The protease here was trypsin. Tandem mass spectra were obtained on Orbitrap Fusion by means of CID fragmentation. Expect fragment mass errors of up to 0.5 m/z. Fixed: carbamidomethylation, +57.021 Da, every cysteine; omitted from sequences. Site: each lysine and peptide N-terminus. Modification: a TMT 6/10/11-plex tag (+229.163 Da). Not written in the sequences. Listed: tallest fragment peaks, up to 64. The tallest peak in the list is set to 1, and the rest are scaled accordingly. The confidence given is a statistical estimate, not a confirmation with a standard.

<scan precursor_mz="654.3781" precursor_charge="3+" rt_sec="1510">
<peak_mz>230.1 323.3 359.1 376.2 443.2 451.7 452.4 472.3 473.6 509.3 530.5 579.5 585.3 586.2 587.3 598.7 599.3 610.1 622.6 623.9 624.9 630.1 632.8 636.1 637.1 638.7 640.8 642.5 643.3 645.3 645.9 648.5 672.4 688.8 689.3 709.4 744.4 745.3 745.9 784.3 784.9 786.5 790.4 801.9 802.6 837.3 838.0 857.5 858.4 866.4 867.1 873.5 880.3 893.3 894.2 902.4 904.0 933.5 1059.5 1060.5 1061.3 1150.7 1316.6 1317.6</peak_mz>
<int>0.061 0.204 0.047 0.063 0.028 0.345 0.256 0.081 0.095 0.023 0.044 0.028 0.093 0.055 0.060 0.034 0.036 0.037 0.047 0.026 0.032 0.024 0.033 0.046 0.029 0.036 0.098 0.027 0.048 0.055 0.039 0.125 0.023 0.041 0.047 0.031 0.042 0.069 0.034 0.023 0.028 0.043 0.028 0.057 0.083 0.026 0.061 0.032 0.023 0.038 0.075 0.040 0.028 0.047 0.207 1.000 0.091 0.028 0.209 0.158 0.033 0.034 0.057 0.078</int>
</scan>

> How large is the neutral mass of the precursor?
By the relation M = (m/z − 1.00728) × 3, M is 1960.112 Da.

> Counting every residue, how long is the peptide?
The peptide is 14 residues long.

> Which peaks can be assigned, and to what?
{"902.4": "y6", "451.7": "y6++", "1059.5": "b8", "894.2": "b13++", "323.3": "y3++", "1060.5": "b8 isotope", "648.5": "p-H2O+++", "585.3": "b3", "472.3": "b2", "745.3": "y12++", "801.9": "y13++", "1316.6": "b11", "359.1": "b1", "786.5": "b5", "688.8": "y11++", "857.5": "b6", "672.4": "b4", "858.4": "b6 isotope", "509.3": "y7++"}

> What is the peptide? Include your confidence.
ELISNASDAADKLR - very high

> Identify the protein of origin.
Chaperone protein HtpG (htpG, P0A6Z5), residues 34 to 47.

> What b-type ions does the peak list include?
b1, b2, b3, b4, b5, b6, b8, b11 and b13.

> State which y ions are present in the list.
y3, y6, y7, y11, y12 and y13.

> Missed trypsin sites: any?
The chain stayed uncut after K12, which makes 1.